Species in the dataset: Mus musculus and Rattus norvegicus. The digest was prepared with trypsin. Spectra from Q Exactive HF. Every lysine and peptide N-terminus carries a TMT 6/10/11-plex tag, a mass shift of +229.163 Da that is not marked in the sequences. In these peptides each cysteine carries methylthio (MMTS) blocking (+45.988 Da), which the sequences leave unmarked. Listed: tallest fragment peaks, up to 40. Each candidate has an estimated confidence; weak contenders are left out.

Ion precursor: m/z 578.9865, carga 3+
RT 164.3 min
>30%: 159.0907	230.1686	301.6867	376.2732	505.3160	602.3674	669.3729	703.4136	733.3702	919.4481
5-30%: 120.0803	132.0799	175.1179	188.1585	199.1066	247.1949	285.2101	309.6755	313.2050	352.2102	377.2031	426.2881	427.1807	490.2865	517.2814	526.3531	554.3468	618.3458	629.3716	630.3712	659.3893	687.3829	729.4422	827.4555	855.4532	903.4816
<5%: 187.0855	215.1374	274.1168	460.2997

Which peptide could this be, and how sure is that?
M[+15.9949]LQDWITPEK [99%]

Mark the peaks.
{"y3": 602.3674, "immonium W": 159.0907, "whole tag": 230.1686, "b4-CH4SO": 669.3729, "b4": 733.3702, "y1": 376.2732, "y4": 703.4136, "b5": 919.4481, "y2": 505.3160, "y3²⁺": 301.6867, "b1": 377.2031, "b5-CH4SO": 855.4532, "b3": 618.3458, "b2": 490.2865, "b3-CH4SO": 554.3468, "b2-CH4SO": 426.2881, "TP internal": 199.1066, "y4²⁺": 352.2102, "IT internal": 215.1374}

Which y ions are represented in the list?
y1, y2, y3 and y4.

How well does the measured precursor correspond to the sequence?
The m/z calculates to 578.9882, so the error is -2.9 ppm.

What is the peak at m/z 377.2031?
m/z 377.2031 is identified as b1, representing the first residue (M), charge 1+.